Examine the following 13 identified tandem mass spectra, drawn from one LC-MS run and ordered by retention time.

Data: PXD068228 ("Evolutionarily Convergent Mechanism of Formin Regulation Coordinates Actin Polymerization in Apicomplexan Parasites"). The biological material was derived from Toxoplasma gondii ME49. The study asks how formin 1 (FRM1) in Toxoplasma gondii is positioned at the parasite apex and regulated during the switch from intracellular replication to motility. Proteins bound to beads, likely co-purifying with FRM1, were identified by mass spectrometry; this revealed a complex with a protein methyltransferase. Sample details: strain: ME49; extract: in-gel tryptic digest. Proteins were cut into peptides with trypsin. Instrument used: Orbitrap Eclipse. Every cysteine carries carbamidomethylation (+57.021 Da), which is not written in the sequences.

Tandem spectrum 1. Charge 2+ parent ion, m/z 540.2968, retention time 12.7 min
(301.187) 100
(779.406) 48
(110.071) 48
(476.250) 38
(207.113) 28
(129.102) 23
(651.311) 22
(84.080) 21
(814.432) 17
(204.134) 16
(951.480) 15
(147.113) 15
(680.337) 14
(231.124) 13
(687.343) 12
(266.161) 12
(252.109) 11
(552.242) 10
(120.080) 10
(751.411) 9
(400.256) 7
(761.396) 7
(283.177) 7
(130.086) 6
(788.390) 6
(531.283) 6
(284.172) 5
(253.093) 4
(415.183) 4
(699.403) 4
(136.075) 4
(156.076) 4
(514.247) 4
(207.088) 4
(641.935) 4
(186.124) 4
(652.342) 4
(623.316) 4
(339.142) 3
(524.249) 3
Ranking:
  KHDEGIVPGK	99%
Precursor mass error: +1.8 ppm | Protein match: Peptidase M16 family potein, putative (TGME49_236210, A0A125YS93)
Fragment assignments: 301.19: y3 | 779.41: b7 | 110.07: imm. H | 476.25: y9^2 | 129.10: y1-H2O | 84.08: imm. K-NH3 | 814.43: y8 | 204.13: y2 | 147.11: y1 | 680.34: b6 | 266.16: b2 | 751.41: a7 | 400.26: y4 | 761.40: b7-H2O | 283.18: y3-H2O | 130.09: y1-NH3 | 253.09: int HD | 415.18: int DEGI | 699.40: y7 | 186.12: y2-H2O | 652.34: a6

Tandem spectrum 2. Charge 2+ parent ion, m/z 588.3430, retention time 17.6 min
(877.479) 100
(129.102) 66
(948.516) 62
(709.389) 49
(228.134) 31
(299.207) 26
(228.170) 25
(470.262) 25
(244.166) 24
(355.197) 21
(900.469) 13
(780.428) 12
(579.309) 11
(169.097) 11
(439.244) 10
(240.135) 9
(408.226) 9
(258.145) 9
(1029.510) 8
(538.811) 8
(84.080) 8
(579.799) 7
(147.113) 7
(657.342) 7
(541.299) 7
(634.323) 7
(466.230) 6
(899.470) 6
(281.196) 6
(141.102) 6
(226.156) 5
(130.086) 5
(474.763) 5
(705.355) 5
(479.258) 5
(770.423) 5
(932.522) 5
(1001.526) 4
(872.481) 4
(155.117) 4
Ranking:
  VKAPAPAAPEPK	99%
Precursor mass error: +0.4 ppm | Protein match: SAG-related sequence SRS44 (SRS44, S8EZL1)
Fragment assignments: 877.48: y9 | 129.10: y1-H2O | 948.52: y10 | 709.39: y7 | 299.21: b3 | 228.17: b2 | 470.26: y4 | 244.17: y2 | 355.20: y7^2 | 780.43: y8 | 169.10: int AP | 439.24: y9^2 | 240.14: int APA | 408.23: int PAPAA | 538.81: y11^2 | 84.08: imm. K-NH3 | 147.11: y1 | 541.30: y5 | 466.23: int PAAPE | 281.20: b3-H2O | 141.10: int AP-CO | 226.16: y2-H2O | 130.09: y1-NH3 | 474.76: y10^2 | 932.52: b10

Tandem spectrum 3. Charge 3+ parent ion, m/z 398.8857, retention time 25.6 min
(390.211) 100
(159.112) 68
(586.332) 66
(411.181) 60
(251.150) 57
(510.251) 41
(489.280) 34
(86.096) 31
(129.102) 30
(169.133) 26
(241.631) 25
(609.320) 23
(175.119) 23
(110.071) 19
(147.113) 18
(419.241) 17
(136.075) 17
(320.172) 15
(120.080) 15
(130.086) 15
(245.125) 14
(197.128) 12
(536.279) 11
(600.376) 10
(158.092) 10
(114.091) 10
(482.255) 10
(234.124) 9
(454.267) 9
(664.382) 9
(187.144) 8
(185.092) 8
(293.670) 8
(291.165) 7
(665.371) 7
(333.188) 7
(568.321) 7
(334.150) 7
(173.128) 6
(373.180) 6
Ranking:
  LHCVVPVGASR	99%
Precursor mass error: +1.1 ppm | Protein match: AP2 domain transcription factor AP2XI-2 (AP2XI2, A0A125YJB8)
Fragment assignments: 390.21: y4 | 586.33: y6 | 411.18: b3 | 251.15: b2 | 510.25: b4 | 489.28: y5 | 86.10: imm. L/I | 169.13: int VP-CO | 609.32: b5 | 175.12: y1 | 110.07: imm. H | 245.13: y2-NH3 | 197.13: int VP | 158.09: y1-NH3 | 482.26: a4 | 293.67: y6^2 | 333.19: y3 | 568.32: y6-H2O | 373.18: y4-NH3

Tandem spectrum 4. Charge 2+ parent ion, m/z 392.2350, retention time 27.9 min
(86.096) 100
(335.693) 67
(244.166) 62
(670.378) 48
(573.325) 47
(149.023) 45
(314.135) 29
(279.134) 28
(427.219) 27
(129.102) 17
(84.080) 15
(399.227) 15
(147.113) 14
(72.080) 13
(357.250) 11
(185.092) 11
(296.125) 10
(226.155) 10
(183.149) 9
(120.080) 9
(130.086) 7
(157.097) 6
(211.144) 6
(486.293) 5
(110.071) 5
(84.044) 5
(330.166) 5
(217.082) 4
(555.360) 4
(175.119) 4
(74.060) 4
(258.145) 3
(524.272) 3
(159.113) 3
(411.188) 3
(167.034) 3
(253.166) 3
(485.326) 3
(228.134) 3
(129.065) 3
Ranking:
  IPSELPK	99%
Precursor mass error: +2.1 ppm
Fragment assignments: 86.10: imm. L/I | 335.69: y6^2 | 244.17: y2 | 670.38: y6 | 573.33: y5 | 314.14: int PSE | 427.22: b4 | 129.10: y1-H2O | 84.08: imm. K-NH3 | 399.23: a4 | 147.11: y1 | 357.25: y3 | 185.09: int PS | 296.13: int PSE-H2O | 226.16: y2-H2O | 183.15: a2 | 130.09: y1-NH3 | 157.10: int PS-CO | 211.14: b2 | 486.29: y4 | 84.04: imm. E-H2O | 330.17: int SEL | 217.08: int SE | 524.27: int PSELP

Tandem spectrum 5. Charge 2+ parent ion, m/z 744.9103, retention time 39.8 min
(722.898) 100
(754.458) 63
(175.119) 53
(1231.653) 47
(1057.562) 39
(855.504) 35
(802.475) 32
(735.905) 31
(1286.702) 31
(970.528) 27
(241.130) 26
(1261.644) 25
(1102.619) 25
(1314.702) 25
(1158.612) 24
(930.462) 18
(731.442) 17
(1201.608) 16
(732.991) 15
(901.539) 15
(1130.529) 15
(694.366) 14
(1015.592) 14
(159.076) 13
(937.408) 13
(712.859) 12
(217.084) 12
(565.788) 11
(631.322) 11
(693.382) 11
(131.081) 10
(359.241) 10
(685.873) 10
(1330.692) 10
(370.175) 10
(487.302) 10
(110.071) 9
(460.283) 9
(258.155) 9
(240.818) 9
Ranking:
  TRESNVATAVTALR	99%
Precursor mass error: +0.3 ppm | Protein match: Ribosomal protein RPL10 (RPL10, A0A125YSQ4)
Fragment assignments: 175.12: y1 | 1231.65: y12 | 802.48: y8 | 735.91: prec-H2O^2 | 1286.70: a13 | 241.13: b2-NH3 | 1102.62: y11 | 1314.70: b13 | 930.46: b9 | 731.44: y7 | 1201.61: b12 | 901.54: y9 | 1015.59: y10 | 565.79: b11^2 | 359.24: y3 | 685.87: y13-NH3^2 | 370.18: b3-NH3 | 460.28: y4 | 258.16: b2

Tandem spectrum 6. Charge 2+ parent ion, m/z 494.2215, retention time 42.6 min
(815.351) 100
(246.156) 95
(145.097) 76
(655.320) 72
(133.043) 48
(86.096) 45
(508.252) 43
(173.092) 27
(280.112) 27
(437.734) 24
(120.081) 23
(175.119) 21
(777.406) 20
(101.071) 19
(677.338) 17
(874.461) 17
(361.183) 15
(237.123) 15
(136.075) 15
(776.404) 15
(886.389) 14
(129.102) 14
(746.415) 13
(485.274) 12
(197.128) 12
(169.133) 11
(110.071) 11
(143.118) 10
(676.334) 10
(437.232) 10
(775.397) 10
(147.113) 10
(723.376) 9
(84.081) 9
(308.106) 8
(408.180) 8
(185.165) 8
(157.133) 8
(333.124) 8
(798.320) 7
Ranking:
  TACFFDAR	99%
Precursor mass error: +0.5 ppm | Protein match: KOW motif domain-containing protein (TGME49_233000, S8GAM4)
Fragment assignments: 815.35: y6 | 246.16: y2 | 145.10: a2 | 655.32: y5 | 133.04: imm. C(cam) | 508.25: y4 | 173.09: b2 | 280.11: int CF-CO | 120.08: imm. F | 175.12: y1 | 361.18: y3 | 886.39: y7 | 308.11: int CF | 408.18: y6^2 | 333.12: b3 | 798.32: y6-NH3

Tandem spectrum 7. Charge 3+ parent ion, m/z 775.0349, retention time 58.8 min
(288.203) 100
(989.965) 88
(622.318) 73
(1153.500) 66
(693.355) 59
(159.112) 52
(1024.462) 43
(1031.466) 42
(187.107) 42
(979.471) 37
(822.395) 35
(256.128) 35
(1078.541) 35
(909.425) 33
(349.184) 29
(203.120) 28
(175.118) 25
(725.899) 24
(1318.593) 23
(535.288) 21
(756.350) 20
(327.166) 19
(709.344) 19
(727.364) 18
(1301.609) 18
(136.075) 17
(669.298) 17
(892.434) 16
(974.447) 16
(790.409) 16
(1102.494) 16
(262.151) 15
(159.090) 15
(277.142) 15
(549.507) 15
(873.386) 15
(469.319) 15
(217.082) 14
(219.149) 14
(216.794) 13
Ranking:
  SVSAPPSLSSASVEDSEASSVSSR	99%
Precursor mass error: +0.2 ppm | Protein match: Uncharacterized protein (TGME49_287180, S8F8A7)
Fragment assignments: 989.97: y20^2 | 622.32: y6 | 1153.50: y11 | 693.36: y7 | 159.11: a2 | 1024.46: y10 | 187.11: b2 | 822.40: y8 | 256.13: b3-H2O | 909.43: y9 | 349.18: y3 | 175.12: y1 | 535.29: y5 | 327.17: b4-H2O | 262.15: y2 | 217.08: int SE

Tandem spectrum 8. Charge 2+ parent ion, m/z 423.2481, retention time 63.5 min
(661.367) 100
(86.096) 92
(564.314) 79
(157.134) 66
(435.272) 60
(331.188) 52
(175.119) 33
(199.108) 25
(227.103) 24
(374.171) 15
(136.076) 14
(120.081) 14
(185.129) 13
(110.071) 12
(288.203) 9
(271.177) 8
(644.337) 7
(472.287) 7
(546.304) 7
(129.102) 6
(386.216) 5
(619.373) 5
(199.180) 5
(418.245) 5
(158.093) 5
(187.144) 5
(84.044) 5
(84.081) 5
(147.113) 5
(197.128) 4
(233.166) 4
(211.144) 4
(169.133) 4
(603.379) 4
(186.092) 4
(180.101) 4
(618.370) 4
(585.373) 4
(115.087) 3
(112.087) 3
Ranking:
  ALPEFLR	99%
Precursor mass error: +1.1 ppm
Fragment assignments: 661.37: y5 | 86.10: imm. L/I | 564.31: y4 | 157.13: a2 | 435.27: y3 | 331.19: y5^2 | 175.12: y1 | 199.11: int PE-CO | 227.10: int PE | 374.17: int PEF | 120.08: imm. F | 185.13: b2 | 288.20: y2 | 271.18: y2-NH3 | 644.34: y5-NH3 | 546.30: y4-H2O | 418.25: y3-NH3 | 158.09: y1-NH3 | 84.04: imm. E-H2O | 211.14: int LP | 112.09: imm. R-NH3

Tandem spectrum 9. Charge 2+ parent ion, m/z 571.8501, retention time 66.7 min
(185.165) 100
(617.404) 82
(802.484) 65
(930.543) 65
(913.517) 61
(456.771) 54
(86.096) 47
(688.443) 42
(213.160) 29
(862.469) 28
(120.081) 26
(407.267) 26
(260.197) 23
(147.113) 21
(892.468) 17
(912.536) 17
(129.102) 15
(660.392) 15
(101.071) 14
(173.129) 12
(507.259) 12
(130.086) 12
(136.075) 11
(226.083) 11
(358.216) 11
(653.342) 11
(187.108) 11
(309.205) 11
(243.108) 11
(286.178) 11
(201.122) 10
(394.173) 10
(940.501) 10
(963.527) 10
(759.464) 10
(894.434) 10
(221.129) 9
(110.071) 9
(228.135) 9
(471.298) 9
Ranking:
  LVQNAPLFLK	99%
Precursor mass error: -0.2 ppm | Protein match: FMP27 C-terminal domain-containing protein (TGME49_208830, A0A125YUV5)
Fragment assignments: 185.17: a2 | 617.40: y5 | 802.48: y7 | 930.54: y8 | 913.52: y8-NH3 | 86.10: imm. L/I | 688.44: y6 | 213.16: b2 | 120.08: imm. F | 407.27: y3 | 260.20: y2 | 147.11: y1 | 129.10: y1-H2O | 101.07: imm. Q | 130.09: y1-NH3 | 358.22: int PLF | 309.21: y5^2 | 243.11: int QN | 228.14: int VQ | 471.30: int PLFL

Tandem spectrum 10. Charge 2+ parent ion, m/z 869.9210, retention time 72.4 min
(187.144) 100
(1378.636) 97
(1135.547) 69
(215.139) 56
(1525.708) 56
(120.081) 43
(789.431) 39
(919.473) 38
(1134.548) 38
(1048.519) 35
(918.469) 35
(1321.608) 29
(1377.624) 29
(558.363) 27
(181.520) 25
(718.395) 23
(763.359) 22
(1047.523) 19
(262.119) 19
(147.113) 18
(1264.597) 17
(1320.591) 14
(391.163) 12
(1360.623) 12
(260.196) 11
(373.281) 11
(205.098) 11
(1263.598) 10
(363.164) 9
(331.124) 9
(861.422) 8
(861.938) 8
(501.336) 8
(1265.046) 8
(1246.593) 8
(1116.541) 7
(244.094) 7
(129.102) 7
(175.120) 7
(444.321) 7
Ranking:
  TLFGGESEEACGGALLK	99%
Precursor mass error: +1.8 ppm | Protein match: Tsp1 domain TSP12 (Precursor),related protein (TGME49_279420, S8G720)
Fragment assignments: 187.14: a2 | 215.14: b2 | 120.08: imm. F | 789.43: y8 | 919.47: y9+i | 1134.55: y11 | 918.47: y9 | 1377.62: y14 | 558.36: y6 | 718.40: y7 | 1047.52: y10 | 262.12: int FGG | 147.11: y1 | 1320.59: y13 | 391.16: int FGGE | 1360.62: y14-NH3 | 260.20: y2 | 373.28: y3 | 205.10: int FG | 1263.60: y12 | 331.12: int GGES | 861.42: prec-NH3^2 | 501.34: y5 | 1116.54: y11-H2O | 244.09: int GGE | 129.10: y1-H2O | 444.32: y4

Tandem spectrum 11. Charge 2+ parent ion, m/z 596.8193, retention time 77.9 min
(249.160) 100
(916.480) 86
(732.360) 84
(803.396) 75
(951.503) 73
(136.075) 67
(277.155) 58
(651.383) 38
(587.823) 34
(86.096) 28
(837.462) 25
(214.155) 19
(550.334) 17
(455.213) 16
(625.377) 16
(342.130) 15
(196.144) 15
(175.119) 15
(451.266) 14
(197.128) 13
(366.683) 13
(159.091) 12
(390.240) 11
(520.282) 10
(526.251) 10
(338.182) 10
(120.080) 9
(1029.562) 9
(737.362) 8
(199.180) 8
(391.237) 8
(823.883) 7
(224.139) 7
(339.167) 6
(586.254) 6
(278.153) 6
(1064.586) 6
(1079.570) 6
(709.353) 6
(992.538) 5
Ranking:
  YLIAPDELMK	99%
Precursor mass error: +2.6 ppm | Protein match: Vacuolar transporter chaperone complex subunit 2 (vtc2, A0A125YS36)
Fragment assignments: 249.16: a2 | 916.48: y8 | 732.36: y6 | 803.40: y7 | 136.08: imm. Y | 277.16: b2 | 86.10: imm. L/I | 455.21: int PDEL | 342.13: int PDE | 366.68: y6^2 | 390.24: b3 | 520.28: y4 | 1029.56: y9 | 391.24: y3 | 586.25: int PDELM | 278.15: y2

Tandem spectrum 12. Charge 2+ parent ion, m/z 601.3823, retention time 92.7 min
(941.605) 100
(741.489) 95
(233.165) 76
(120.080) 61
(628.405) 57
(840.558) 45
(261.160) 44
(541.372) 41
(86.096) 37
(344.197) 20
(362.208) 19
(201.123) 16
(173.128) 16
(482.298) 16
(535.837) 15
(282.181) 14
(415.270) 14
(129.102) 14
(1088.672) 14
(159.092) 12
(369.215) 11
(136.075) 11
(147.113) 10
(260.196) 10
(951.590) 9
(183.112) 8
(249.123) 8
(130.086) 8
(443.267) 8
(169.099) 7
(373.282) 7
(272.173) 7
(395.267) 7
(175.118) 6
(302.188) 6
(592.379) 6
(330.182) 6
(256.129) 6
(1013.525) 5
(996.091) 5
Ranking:
  LFTVLSPALLK	99%
Precursor mass error: +1.5 ppm | Protein match: Uncharacterized protein (TGME49_216210, S8ETA5)
Fragment assignments: 941.61: y9 | 741.49: y7 | 233.17: a2 | 120.08: imm. F | 628.41: y6 | 840.56: y8 | 261.16: b2 | 541.37: y5 | 86.10: imm. L/I | 344.20: b3-H2O | 362.21: b3 | 201.12: int TV | 173.13: int TV-CO | 535.84: y10-H2O^2 | 282.18: int PAL | 129.10: y1-H2O | 1088.67: y10 | 369.22: int LSPA | 147.11: y1 | 260.20: y2 | 183.11: int TV-H2O | 249.12: int FT | 130.09: y1-NH3 | 443.27: b4-H2O | 169.10: int PA | 373.28: y3 | 395.27: int PALL | 592.38: prec-H2O^2 | 256.13: int SPA

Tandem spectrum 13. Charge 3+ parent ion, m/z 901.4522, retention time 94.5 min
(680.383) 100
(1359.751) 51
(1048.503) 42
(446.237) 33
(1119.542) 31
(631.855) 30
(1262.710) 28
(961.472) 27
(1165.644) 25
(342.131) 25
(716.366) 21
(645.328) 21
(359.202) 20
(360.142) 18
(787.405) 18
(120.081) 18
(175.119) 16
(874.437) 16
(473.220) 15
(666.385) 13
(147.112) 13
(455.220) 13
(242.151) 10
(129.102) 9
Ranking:
  ETELPSPASILSSSALASSSAAQASPSR	90%
Precursor mass error: -2.2 ppm | Protein match: DEP domain-containing protein (TGME49_277790, S8G1F7)
Fragment assignments: 1048.50: y11 | 446.24: y4 | 1119.54: y12 | 961.47: y10 | 342.13: b3-H2O | 716.37: y7 | 645.33: y6 | 359.20: y3 | 360.14: b3 | 787.41: y8 | 175.12: y1 | 874.44: y9 | 473.22: b4 | 455.22: b4-H2O